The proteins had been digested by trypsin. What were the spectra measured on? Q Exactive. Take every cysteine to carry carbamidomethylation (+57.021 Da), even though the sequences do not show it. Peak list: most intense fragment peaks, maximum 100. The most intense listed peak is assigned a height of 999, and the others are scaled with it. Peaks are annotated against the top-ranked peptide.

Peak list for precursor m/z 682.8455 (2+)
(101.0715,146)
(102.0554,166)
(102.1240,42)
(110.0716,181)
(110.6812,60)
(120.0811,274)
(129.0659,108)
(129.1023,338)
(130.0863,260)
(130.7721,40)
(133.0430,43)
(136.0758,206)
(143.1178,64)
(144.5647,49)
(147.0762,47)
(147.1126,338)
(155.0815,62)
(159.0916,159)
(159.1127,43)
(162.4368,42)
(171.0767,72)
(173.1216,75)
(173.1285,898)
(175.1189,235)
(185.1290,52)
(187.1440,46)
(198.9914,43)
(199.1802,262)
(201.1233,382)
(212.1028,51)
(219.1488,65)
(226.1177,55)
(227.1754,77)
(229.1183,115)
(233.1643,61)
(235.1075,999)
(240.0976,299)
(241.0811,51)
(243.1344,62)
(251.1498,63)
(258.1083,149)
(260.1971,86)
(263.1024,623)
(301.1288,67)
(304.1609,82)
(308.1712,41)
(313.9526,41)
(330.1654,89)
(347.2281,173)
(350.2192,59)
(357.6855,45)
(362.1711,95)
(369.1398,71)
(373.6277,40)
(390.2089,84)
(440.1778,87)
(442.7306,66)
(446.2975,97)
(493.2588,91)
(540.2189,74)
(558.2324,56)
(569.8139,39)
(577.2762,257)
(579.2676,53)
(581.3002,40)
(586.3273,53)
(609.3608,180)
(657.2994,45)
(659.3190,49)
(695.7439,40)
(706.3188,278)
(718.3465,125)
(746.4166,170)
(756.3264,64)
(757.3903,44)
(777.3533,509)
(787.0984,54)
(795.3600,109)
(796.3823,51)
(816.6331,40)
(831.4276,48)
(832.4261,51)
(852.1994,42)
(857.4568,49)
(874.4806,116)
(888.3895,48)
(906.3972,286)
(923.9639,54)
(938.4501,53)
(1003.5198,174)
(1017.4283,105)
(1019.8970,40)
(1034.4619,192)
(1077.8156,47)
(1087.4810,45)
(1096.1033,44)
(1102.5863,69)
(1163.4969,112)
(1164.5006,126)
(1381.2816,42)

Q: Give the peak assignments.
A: 147.1126 = y1; 260.1971 = y2; 347.2281 = y3; 446.2975 = y4; 609.3608 = y5; 746.4166 = y6; 874.4806 = y7; 1003.5198 = y8; 1102.5863 = y9; 263.1024 = b2; 362.1711 = b3; 756.3264 = b6; 129.1023 = y1-H2O; 130.0863 = y1-NH3; 857.4568 = y7-NH3; 493.2588 = y8-H2O(2+); 1087.4810 = b9-H2O; 235.1075 = a2; 558.2324 = internal-EQHY; 101.0715 = imm. Q; 102.0554 = imm. E; 110.0716 = imm. H; 120.0811 = imm. F; 136.0758 = imm. Y

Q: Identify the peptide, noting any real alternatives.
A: DFVEQHYVSLK, probability 99%

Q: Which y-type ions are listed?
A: y1, y2, y3, y4, y5, y6, y7, y8 and y9.

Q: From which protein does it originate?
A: NADH dehydrogenase [ubiquinone] 1 alpha subcomplex subunit 2 (ndufa2, A0A8P4GIL4), residues 36 to 46.

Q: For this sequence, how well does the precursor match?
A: That is an error of -0.6 ppm, since the calculated m/z is 682.8459.